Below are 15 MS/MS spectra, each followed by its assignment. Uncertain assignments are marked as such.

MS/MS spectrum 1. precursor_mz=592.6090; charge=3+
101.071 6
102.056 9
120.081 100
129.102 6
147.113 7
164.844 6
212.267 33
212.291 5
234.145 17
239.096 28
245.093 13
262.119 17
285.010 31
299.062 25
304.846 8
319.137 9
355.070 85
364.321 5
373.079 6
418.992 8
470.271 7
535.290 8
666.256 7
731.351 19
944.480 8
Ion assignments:
147.113 y1 +K
234.145 y2 +S
470.271 y4 +HV
731.351 y6 +SC[+71.0371]
262.119 b2 +FN
319.137 b3 +G
129.102 y1-H2O
245.093 b2-NH3
101.071 Imm-Q
102.056 Imm-E
120.081 Imm-F
Peptide matches: {"FNGQGAEQNVSC[+71.0371]HVSK": 0.90}
Protein: Uncharacterized protein YfjC (yfjC, O31556)
Residues: 89-104
Organism: Bacillus subtilis

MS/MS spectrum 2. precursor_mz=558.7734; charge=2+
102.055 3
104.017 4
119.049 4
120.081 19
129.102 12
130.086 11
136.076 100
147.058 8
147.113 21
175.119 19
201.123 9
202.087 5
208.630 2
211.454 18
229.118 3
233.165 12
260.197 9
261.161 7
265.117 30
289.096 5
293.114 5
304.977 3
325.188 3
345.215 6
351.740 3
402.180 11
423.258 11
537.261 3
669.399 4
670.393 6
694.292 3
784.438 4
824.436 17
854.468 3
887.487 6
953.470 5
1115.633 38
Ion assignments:
147.113 y1 +K
260.197 y2 +L
423.258 y3 +Y
824.436 y6 +C[+71.0371]NI
953.470 y7 +E
293.114 b2 +YE
694.292 b5 +C[+71.0371]NI
129.102 y1-H2O
130.086 y1-NH3
265.117 a2
289.096 int(C[+71.0371]N)
402.180 int(C[+71.0371]NI)
102.055 Imm-E
136.076 Imm-Y
Peptide matches: {"YEC[+71.0371]NIYLK": 0.90}
Protein: L-threonine dehydratase biosynthetic IlvA (ilvA, P37946)
Residues: 42-49
Organism: Bacillus subtilis

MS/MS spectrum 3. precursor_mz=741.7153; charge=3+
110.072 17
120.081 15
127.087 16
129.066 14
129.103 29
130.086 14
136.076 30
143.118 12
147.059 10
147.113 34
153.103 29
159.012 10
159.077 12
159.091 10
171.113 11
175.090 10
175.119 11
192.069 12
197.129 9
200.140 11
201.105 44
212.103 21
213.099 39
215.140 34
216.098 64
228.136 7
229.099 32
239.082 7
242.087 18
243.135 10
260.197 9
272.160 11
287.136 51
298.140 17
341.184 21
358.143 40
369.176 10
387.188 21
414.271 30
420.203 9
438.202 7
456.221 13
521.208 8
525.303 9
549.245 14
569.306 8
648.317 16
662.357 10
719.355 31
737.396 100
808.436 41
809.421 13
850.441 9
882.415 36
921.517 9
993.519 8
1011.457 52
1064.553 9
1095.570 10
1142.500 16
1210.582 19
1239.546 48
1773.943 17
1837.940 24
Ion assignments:
147.113 y1 +K
260.197 y2 +I
1837.940 y15
216.098 b2 +TN
287.136 b3 +A
129.103 y1-H2O
130.086 y1-NH3
1773.943 y15-CH4SO
369.176 b4-NH3
136.076 Imm-Y
Peptide matches: {"TNAVAVEDLREVDQYM(ox)LIK": 0.90}
Chemical formula: C96H159N25O33S
Share of listed intensity explained: 21%
Protein: Isoleucine--tRNA ligase (ileS, Q45477)
Residues: 665-683
Organism: Bacillus subtilis
Residues whose order the peaks leave open: T1-N2, A5-L17

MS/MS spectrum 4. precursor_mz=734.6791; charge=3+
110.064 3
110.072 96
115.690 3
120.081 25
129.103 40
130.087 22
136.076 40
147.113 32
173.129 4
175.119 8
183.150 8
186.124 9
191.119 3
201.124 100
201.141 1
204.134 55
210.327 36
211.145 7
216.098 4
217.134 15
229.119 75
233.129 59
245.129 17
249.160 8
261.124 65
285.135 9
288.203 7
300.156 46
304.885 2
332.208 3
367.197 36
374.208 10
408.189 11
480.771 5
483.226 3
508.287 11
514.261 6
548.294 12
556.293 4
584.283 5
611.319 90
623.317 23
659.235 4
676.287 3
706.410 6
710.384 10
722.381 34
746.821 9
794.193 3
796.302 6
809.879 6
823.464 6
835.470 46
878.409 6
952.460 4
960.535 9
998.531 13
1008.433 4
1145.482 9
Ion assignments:
147.113 y1 +K
204.134 y2 +G
367.197 y3 +Y
514.261 y4 +F
611.319 y5 +P
710.384 y6 +V
823.464 y7 +L
960.535 y8 +H
480.771 y8++
809.879 y13++
878.409 y14++ +H
229.119 b2 +DI
300.156 b3 +A
584.283 b5 +FH
746.821 b12++
129.103 y1-H2O
130.087 y1-NH3
186.124 y2-H2O
201.124 a2
217.134 int(PF-CO)
245.129 int(PF)
285.135 int(FH)
408.189 int(PFY)
110.072 Imm-H
120.081 Imm-F
136.076 Imm-Y
Peptide matches: {"DIAFHSMC[+71.0371]EHHLVPFYGK": 0.90}
Protein: GTP cyclohydrolase 1 (folE, P19465)
Residues: 71-88
Organism: Bacillus subtilis

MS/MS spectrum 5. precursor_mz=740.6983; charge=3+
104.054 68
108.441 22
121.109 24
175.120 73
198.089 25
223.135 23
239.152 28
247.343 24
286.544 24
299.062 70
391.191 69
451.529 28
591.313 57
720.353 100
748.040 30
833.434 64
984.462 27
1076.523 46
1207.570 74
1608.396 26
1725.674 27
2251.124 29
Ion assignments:
175.120 y1 +R
391.191 y3 +TD
591.313 y5 +TV
720.353 y6 +E
833.434 y7 +L
1076.523 y9 +NE
1207.570 y10 +M
239.152 b2-H2O
104.054 Imm-M
Peptide matches: {"QKEEALQSVMNELETVTDR": 0.90}
Chemical formula: C91H154N26O36S
Share of listed intensity explained: 60%
Protein: Nuclease SbcCD subunit C (sbcC, O06714)
Residues: 378-396
Organism: Bacillus subtilis
Residues whose order the peaks leave open: Q1-V9, N11-E12, T15-V16, T17-D18

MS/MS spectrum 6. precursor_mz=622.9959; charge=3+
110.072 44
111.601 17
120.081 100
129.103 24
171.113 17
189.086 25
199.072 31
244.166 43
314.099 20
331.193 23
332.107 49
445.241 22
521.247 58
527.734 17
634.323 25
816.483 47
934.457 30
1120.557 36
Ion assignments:
244.166 y2 +PK
331.193 y3 +S
445.241 y4 +N
934.457 y8
1120.557 y10 +SV
634.323 b6
129.103 y1-H2O
521.247 int(PNATH)
110.072 Imm-H
120.081 Imm-F
Peptide matches: {"LPNATHISVDNFLNSPK": 0.90}
Chemical formula: C83H131N23O26
Share of listed intensity explained: 65%
Protein: PTS system mannitol-specific EIICB component (mtlA, P42956)
Residues: 452-468
Organism: Bacillus subtilis
Residues whose order the peaks leave open: L1-H6, S8-V9, D10-L13, P16-K17

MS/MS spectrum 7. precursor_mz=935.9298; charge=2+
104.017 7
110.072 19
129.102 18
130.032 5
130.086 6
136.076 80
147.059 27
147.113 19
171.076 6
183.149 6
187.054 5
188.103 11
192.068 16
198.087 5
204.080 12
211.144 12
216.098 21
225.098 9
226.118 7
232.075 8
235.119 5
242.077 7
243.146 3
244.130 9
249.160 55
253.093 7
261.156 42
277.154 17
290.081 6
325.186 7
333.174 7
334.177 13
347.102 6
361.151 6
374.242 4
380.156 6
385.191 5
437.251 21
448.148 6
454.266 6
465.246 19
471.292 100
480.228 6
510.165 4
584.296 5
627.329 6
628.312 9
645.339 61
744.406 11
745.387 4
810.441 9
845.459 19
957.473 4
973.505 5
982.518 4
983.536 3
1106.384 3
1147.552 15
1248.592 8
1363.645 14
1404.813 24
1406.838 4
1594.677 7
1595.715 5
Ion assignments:
147.113 y1 +K
261.156 y2 +N
374.242 y3 +L
471.292 y4 +P
645.339 y5 +C[+71.0371]
744.406 y6 +V
845.459 y7 +T
973.505 y8 +Q
1147.552 y9 +C[+71.0371]
1248.592 y10 +T
1363.645 y11 +D
1594.677 y13 +GC[+71.0371]
277.154 b2 +LY
334.177 b3 +G
129.102 y1-H2O
130.086 y1-NH3
243.146 y2-H2O
244.130 y2-NH3
454.266 y4-NH3
628.312 y5-NH3
249.160 a2
183.149 int(PL-CO)
204.080 int(GC[+71.0371]-CO)
211.144 int(PL)
232.075 int(GC[+71.0371])
290.081 int(C[+71.0371]D)
325.186 int(PLN)
347.102 int(GC[+71.0371]D)
385.191 int(C[+71.0371]PL)
448.148 int(GC[+71.0371]DT)
510.165 int(YGC[+71.0371]D)
136.076 Imm-Y
Peptide matches: {"LYGC[+71.0371]DTC[+71.0371]QTVC[+71.0371]PLNK": 0.90}
Protein: Epoxyqueuosine reductase (queG, P97030)
Residues: 237-251
Organism: Bacillus subtilis

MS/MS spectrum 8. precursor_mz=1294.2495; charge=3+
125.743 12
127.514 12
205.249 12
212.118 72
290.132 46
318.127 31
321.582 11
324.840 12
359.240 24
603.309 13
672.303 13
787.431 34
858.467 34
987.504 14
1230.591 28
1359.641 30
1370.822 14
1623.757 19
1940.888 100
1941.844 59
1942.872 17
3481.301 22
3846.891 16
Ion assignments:
1623.757 y27++
Peptide matches: {"M(ox)VEGDSIPLDAMMMFSDEEQHDLQALYAEHQKR": 0.40, "MVEGDSIPLDAM(ox)MMFSDEEQHDLQALYAEHQKR": 0.05, "MVEGDSIPLDAMM(ox)MFSDEEQHDLQALYAEHQKR": 0.05, "MVEGDSIPLDAMMM(ox)FSDEEQHDLQALYAEHQKR": 0.05}
The peaks do not settle the modification site.

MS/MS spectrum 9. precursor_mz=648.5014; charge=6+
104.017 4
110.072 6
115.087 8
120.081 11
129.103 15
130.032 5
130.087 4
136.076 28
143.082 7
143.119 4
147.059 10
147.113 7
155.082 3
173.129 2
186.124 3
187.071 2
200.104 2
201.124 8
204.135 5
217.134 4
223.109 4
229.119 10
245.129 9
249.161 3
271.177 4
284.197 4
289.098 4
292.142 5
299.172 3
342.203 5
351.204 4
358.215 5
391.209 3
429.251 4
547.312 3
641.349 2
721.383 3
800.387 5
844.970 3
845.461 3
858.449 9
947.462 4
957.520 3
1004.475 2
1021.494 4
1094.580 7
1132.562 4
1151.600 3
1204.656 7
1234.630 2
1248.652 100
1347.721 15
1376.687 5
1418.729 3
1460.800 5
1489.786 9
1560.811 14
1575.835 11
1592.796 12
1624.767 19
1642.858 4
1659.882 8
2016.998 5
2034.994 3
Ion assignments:
147.113 y1 +K
204.135 y2 +G
351.204 y3 +F
721.383 y6 +LQE
858.449 y7 +H
957.520 y8 +V
1094.580 y9 +H
1151.600 y10 +G
1248.652 y11 +P
1347.721 y12 +V
1460.800 y13 +I
1575.835 y14 +D
844.970 y15++ +I
143.082 b2 +AA
200.104 b3 +G
299.172 b4 +V
800.387 b8
1004.475 b10 +FG
1132.562 b11 +K
1376.687 b13 +PF
1489.786 b14 +I
1560.811 b15 +A
1659.882 b16 +V
2034.994 b19 +C[+71.0371]NS
129.103 y1-H2O
130.087 y1-NH3
186.124 y2-H2O
1592.796 y28-NH3++
1642.858 b16-NH3
2016.998 b19-H2O
115.087 a2
271.177 a4
155.082 int(PG)
201.124 int(ID-CO)
217.134 int(PF-CO)
229.119 int(ID)
245.129 int(PF)
284.197 int(IAV)
289.098 int(C[+71.0371]N)
292.142 int(PGH)
342.203 int(IDI)
358.215 int(PFI)
391.209 int(VPGH)
429.251 int(PFIA)
110.072 Imm-H
120.081 Imm-F
136.076 Imm-Y
Peptide matches: {"AAGVKEEDFGKPFIAVC[+71.0371]NSYIDIVPGHVHLQEFGK": 0.90}
Protein: Dihydroxy-acid dehydratase (ilvD, P51785)
Residues: 24-58
Organism: Bacillus subtilis

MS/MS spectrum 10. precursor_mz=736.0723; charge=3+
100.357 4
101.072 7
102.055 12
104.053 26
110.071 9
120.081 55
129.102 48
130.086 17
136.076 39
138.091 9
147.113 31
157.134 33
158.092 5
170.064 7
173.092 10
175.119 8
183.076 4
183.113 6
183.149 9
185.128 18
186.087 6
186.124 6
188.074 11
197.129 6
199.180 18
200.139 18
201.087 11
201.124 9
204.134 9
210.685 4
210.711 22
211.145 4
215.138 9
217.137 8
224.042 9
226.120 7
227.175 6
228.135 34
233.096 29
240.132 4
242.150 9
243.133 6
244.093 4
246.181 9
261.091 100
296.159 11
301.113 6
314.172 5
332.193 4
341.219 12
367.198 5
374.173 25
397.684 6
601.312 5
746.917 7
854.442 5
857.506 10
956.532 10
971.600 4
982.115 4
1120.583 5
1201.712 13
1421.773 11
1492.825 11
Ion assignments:
147.113 y1 +K
246.181 y2 +V
971.600 y8
1201.712 y10 +TE
1421.773 y12 +GY
1492.825 y13 +A
746.917 y13++
261.091 b2 +ME
374.173 b3 +I
129.102 y1-H2O
130.086 y1-NH3
233.096 a2
242.150 int(IAG)
341.219 int(IIN)
102.055 Imm-E
104.053 Imm-M
136.076 Imm-Y
Peptide matches: {"MEIINIAGYTEIEKLEIVK": 0.99}
Chemical formula: C100H168N22O31S
Share of listed intensity explained: 46%
Protein: Lon protease 1 (lon1, P37945)
Residues: 484-502
Organism: Bacillus subtilis
Residues whose order the peaks leave open: M1-E2, I4-I6, G8-Y9, T10-E11, I12-I17

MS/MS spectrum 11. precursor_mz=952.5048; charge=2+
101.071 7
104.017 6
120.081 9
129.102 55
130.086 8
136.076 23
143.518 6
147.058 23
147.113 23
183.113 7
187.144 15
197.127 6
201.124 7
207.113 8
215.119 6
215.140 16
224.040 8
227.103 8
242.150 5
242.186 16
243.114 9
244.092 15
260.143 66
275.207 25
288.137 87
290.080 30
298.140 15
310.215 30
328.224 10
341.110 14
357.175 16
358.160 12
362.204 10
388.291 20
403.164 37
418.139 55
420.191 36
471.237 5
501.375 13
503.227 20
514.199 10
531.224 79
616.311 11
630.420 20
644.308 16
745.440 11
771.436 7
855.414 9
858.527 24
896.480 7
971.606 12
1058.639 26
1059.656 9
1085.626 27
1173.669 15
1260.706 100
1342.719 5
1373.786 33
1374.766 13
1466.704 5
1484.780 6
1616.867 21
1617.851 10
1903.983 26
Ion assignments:
147.113 y1 +K
275.207 y2 +K
388.291 y3 +L
501.375 y4 +I
630.420 y5 +E
745.440 y6 +D
858.527 y7 +L
971.606 y8 +I
1058.639 y9 +S
1173.669 y10 +D
1260.706 y11 +S
1373.786 y12 +I
1616.867 y14 +DQ
288.137 b2 +IC[+71.0371]
403.164 b3 +D
531.224 b4 +Q
644.308 b5 +I
129.102 y1-H2O
130.086 y1-NH3
514.199 b4-NH3
260.143 a2
503.227 a4
616.311 a5
183.113 int(IS-H2O)
201.124 int(IS)
242.150 int(QI)
242.186 int(LK)
244.092 int(DQ)
290.080 int(C[+71.0371]D)
357.175 int(DQI)
358.160 int(LDE)
418.139 int(C[+71.0371]DQ)
101.071 Imm-Q
Peptide matches: {"IC[+71.0371]DQISDSILDEILKK": 0.90}
Protein: S-adenosylmethionine synthase (metK, P54419)
Residues: 21-36
Organism: Bacillus subtilis

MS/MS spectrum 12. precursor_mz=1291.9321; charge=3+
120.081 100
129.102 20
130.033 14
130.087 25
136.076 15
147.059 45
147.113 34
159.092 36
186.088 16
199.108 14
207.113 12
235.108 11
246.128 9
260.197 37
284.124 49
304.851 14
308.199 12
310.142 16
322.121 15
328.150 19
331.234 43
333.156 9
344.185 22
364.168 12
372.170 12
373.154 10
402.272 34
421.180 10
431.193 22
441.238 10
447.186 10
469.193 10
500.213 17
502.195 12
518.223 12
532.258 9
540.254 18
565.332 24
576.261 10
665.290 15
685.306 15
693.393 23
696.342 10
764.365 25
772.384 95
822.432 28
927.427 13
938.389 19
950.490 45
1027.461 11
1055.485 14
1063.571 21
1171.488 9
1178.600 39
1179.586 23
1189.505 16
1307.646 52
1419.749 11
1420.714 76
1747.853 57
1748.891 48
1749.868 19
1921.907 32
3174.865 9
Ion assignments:
147.113 y1 +K
260.197 y2 +L
331.234 y3 +A
402.272 y4 +A
565.332 y5 +Y
693.393 y6 +Q
822.432 y7 +E
950.490 y8 +Q
1063.571 y9 +L
1178.600 y10 +D
1307.646 y11 +E
1420.714 y12 +L
1747.853 y15 +PTE
1921.907 y16 +C[+71.0371]
186.088 b2 +GQ
372.170 b3 +W
1189.505 b9
129.102 y1-H2O
130.087 y1-NH3
540.254 b5-H2O
1171.488 b9-H2O
199.108 int(PT)
207.113 int(FS-CO)
235.108 int(FS)
284.124 int(PAD)
322.121 int(FC[+71.0371])
328.150 int(PTE)
373.154 int(C[+71.0371]PT)
431.193 int(PADF)
447.186 int(YPAD)
502.195 int(C[+71.0371]PTE)
518.223 int(PADFS)
665.290 int(PADFSF)
685.306 int(PTELED)
120.081 Imm-F
136.076 Imm-Y
159.092 Imm-W
Peptide matches: {"GQWSVFC[+71.0371]FYPADFSFVC[+71.0371]PTELEDLQEQYAALK": 0.90}
Protein: Alkyl hydroperoxide reductase C (ahpC, P80239)
Residues: 31-62
Organism: Bacillus subtilis

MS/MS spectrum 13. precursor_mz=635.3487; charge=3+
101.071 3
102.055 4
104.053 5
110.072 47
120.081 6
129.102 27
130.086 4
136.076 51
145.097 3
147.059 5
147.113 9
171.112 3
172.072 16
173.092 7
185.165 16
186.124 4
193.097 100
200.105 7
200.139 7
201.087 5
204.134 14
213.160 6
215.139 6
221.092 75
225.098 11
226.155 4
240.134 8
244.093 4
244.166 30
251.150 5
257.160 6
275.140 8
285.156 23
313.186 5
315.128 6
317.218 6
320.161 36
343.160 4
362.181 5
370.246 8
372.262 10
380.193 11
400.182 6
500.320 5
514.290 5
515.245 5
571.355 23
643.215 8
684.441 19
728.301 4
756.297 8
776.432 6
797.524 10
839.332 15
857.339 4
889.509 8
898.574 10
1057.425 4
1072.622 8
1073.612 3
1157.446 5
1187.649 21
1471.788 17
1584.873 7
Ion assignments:
147.113 y1 +K
244.166 y2 +P
372.262 y3 +K
500.320 y4 +Q
571.355 y5 +A
684.441 y6 +I
797.524 y7 +I
898.574 y8 +T
1072.622 y9 +C[+71.0371]
1187.649 y10 +D
1471.788 y13 +GNI
1584.873 y14 +L
221.092 b2 +GY
320.161 b3 +V
129.102 y1-H2O
130.086 y1-NH3
226.155 y2-H2O
193.097 a2
171.112 int(LG)
172.072 int(GN)
185.165 int(VL-CO)
200.105 int(AQ)
213.160 int(VL)
215.139 int(TI)
257.160 int(QK)
285.156 int(LGN)
313.186 int(IAQ)
343.160 int(NID)
400.182 int(GNID)
101.071 Imm-Q
136.076 Imm-Y
Peptide matches: {"GYVLGNIDC[+71.0371]TIIAQKPK": 0.90}
Protein: 2-C-methyl-D-erythritol 2,4-cyclodiphosphate synthase (ispF, Q06756)
Residues: 89-105
Organism: Bacillus subtilis

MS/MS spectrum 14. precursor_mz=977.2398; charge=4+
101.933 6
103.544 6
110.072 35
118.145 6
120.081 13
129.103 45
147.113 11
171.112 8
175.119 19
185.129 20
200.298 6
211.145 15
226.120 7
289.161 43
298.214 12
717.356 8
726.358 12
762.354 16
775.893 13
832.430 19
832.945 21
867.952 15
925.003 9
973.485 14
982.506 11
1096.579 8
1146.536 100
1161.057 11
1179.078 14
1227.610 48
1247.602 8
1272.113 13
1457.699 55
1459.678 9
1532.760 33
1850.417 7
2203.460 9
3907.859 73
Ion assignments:
175.119 y1 +R
289.161 y2 +N
762.354 y6
1146.536 y9 +PC[+71.0371]I
1457.699 y12 +PLT
1096.579 b10
1227.610 b11 +M
726.358 b13++ +HS
775.893 b14++ +V
832.430 b15++ +I
867.952 b16++ +A
1161.057 b21++
717.356 b13-H2O++
1532.760 b14-H2O
973.485 b18-NH3++
185.129 int(IA)
211.145 int(PL)
298.214 int(IAI)
110.072 Imm-H
120.081 Imm-F
Peptide matches: {"RISFISFSSAMHSVIAIDENDKPLTPC[+71.0371]ITWADNR": 0.90}
Protein: Gluconokinase (gntK, P12011)
Residues: 70-103
Organism: Bacillus subtilis

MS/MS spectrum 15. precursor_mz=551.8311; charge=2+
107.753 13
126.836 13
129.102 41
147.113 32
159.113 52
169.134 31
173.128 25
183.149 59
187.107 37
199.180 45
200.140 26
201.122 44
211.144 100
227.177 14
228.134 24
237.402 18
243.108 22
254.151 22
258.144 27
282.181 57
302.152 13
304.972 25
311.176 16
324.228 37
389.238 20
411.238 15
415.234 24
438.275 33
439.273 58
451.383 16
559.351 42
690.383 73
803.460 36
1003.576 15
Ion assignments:
147.113 y1 +K
389.238 y3 +LE
559.351 y5 +AV
690.383 y6 +M
803.460 y7 +L
1003.576 y9 +SL
187.107 b2 +VS
129.102 y1-H2O
258.144 y2-H2O
282.181 b3-H2O
159.113 a2
302.152 int(MAV)
415.234 int(LMAV)
Peptide matches: {"VSLLMAVLEK": 0.99}
Chemical formula: C50H91N11O14S
Share of listed intensity explained: 42%
Protein: DNA repair protein RadA (radA, P37572)
Residues: 335-344
Organism: Bacillus subtilis
Residues whose order the peaks leave open: A6-V7, L8-E9

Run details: The sample analysed here came from Bacillus subtilis subsp. subtilis str. 168. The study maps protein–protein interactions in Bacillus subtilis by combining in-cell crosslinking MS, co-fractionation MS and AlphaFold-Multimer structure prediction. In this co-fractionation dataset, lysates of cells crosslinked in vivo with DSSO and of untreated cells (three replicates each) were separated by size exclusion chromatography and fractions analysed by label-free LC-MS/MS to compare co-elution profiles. Proteolysis: trypsin. The mass spectrometer was Q Exactive.